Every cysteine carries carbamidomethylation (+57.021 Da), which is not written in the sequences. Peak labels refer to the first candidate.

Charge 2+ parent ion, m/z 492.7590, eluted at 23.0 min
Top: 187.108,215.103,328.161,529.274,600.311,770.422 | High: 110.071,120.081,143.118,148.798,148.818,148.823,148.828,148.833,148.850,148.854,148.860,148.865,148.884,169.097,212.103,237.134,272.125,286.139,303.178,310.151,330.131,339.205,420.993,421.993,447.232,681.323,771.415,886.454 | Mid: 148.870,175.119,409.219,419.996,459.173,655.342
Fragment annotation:
175.119 y1
303.178 y2
529.274 y4
600.311 y5
770.422 y7
215.103 b2
272.125 b3
187.108 a2
286.139 int. N(deam)GL
339.205 int. GLAP
Assignment: VN(deam)GLAPEQR - 0.98
Modified residues: deamidation on N2
Chemical formula: C41H69N13O15
Calculated monoisotopic mass: 983.5036 Da
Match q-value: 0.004
From protein: Beta-chimaerin (BJF96_g8733, A0A2J8CY98)
Taxon: Verticillium dahliae
Measured neutral mass: 983.503 Da

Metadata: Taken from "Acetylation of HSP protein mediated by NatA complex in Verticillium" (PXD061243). The analysed material came from Verticillium dahliae. Enzyme used for proteolysis: trypsin. How were the spectra acquired? On Q Exactive, using HCD.